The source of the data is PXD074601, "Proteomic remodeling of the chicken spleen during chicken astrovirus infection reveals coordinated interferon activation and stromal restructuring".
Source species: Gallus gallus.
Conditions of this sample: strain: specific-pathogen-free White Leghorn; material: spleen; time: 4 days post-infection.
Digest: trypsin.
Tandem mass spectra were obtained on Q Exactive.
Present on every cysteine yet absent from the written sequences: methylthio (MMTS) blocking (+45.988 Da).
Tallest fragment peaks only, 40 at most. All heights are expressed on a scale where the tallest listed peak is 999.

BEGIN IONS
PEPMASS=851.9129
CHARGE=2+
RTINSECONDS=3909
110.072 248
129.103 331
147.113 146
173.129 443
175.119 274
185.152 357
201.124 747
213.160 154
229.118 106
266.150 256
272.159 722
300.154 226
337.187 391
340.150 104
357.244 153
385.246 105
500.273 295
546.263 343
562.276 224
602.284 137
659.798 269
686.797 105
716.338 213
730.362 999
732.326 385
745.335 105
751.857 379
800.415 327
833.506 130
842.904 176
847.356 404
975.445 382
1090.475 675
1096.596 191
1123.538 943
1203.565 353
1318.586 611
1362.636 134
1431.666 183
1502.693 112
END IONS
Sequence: SLALDIDKDADEQNR
Reliability: 0.99
Modified residues: none
Theoretical neutral mass: 1701.8170 Da
Share of listed intensity explained: 59%
Bond coverage: 10 of 14
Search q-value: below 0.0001
Taxon: Gallus gallus
Observed mass: 1701.811 Da
Order not fixed by the main ion series: S1-L2, A10-D11, E12-N14
Explained peaks:
175.119 → y1
546.263 → y4
732.326 → y6
847.356 → y7
975.445 → y8
1090.475 → y9
1203.565 → y10
602.284 → y10^2
1318.586 → y11
659.798 → y11^2
1431.666 → y12
716.338 → y12^2
1502.693 → y13
751.857 → y13^2
201.124 → b2
272.159 → b3
385.246 → b4
500.273 → b5
173.129 → a2
842.904 → precursor-18^2
229.118 → int(LD)
300.154 → int(ALD)